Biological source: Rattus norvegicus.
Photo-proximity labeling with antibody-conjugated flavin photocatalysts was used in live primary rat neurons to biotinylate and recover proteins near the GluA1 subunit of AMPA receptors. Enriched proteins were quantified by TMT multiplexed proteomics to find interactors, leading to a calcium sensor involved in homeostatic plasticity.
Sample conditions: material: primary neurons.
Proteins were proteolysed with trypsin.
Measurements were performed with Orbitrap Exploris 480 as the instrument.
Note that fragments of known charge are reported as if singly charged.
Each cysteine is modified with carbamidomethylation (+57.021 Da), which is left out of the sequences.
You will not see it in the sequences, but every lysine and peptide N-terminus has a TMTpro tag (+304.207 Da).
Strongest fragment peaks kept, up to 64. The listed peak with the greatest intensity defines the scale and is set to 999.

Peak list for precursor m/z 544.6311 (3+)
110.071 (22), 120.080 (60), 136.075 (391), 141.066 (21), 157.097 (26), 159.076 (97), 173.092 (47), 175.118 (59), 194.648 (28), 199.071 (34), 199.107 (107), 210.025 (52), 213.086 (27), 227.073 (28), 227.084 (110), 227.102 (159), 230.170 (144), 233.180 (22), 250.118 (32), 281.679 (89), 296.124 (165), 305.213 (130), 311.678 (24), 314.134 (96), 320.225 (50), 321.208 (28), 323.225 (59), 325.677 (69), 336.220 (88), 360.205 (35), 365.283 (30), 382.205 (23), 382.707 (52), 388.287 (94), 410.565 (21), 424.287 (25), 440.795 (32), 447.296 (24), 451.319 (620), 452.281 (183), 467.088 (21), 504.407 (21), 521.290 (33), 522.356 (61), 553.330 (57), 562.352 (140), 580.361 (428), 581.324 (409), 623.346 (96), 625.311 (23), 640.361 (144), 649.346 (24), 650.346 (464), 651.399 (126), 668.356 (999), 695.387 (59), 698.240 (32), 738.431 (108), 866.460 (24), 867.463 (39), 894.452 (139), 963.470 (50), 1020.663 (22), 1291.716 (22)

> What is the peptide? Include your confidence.
FESPESAEK
Match confidence: confident

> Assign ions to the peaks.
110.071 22 n/a
120.080 60 imm(F)
136.075 391 n/a
141.066 21 int. SA-18
157.097 26 n/a
159.076 97 int. SA
173.092 47 n/a
175.118 59 n/a
194.648 28 n/a
199.071 34 n/a
199.107 107 int. PE-28
210.025 52 n/a
213.086 27 n/a
227.073 28 n/a
227.084 110 n/a
227.102 159 int. PE
230.170 144 n/a
233.180 22 n/a
250.118 32 n/a
281.679 89 y2-18^2+
296.124 165 int. ESP-18
305.213 130 cleaved tag
311.678 24 n/a
314.134 96 int. ESP
320.225 50 n/a
321.208 28 n/a
323.225 59 n/a
325.677 69 n/a
336.220 88 n/a
360.205 35 n/a
365.283 30 n/a
382.205 23 n/a
382.707 52 n/a
388.287 94 n/a
410.565 21 n/a
424.287 25 a1
440.795 32 n/a
447.296 24 n/a
451.319 620 y1
452.281 183 b1
467.088 21 n/a
504.407 21 n/a
521.290 33 n/a
522.356 61 n/a
553.330 57 a2
562.352 140 y2-18
580.361 428 y2
581.324 409 b2
623.346 96 n/a
625.311 23 n/a
640.361 144 a3
649.346 24 n/a
650.346 464 b3-18
651.399 126 y3
668.356 999 b3
695.387 59 n/a
698.240 32 n/a
738.431 108 y4
866.460 24 a5
867.463 39 n/a
894.452 139 b5
963.470 50 b6-18
1020.663 22 n/a
1291.716 22 n/a

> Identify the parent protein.
Myelin expression factor 2 (Myef2, A0A0G2K402), residues 560 to 568; number of other genes with the same peptide: 2.

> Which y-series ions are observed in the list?
y1, y2, y3 and y4.